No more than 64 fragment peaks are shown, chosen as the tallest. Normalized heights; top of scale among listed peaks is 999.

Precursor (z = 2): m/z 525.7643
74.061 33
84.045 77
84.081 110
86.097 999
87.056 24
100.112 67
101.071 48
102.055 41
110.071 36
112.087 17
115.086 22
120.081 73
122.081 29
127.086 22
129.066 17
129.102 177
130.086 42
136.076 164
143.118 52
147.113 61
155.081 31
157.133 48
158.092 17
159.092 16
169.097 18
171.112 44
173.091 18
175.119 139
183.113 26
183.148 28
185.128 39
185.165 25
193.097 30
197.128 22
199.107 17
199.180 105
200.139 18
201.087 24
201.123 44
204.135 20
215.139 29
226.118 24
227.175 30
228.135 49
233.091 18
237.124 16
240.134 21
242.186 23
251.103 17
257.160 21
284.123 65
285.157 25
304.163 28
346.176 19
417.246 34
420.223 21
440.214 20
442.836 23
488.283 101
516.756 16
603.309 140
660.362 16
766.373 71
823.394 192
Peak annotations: 84.045 immonium E-H2O, 86.097 immonium L/I, 87.056 a2, 102.055 immonium E, 112.087 immonium R-NH3, 136.076 immonium Y, 143.118 internal GL-CO, 157.133 internal AI-CO, 158.092 y1-NH3, 171.112 internal GL, 175.119 y1, 185.128 internal AI, 200.139 a3, 228.135 b3, 257.160 a4, 285.157 b4, 304.163 y2, 417.246 y3, 488.283 y4, 516.756 parent-H2O^2, 603.309 y5, 766.373 y6, 823.394 y7
Top candidate: GGLGYDAIER
Certainty: 0.99
Runners-up: n/a
Elemental formula: C45H71N13O16 | Calculated mass: 1049.5142 Da | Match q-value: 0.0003 | Observed mass: 1049.514 Da | Residues whose order the peaks leave open: G1-L3

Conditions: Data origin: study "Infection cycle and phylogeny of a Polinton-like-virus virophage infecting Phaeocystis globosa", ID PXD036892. The study isolates and characterises a virophage (PgVV-14T) that co-infects the alga Phaeocystis globosa together with the giant virus PgV-14T. Proteomics was done on purified viral particles, a virophage-only lysate, and infected versus control cells at early, middle and late infection (4, 6 and 8 h). Sample conditions: method: Q Exactive HF. enzyme=trypsin. MS/MS fragmentation: HCD.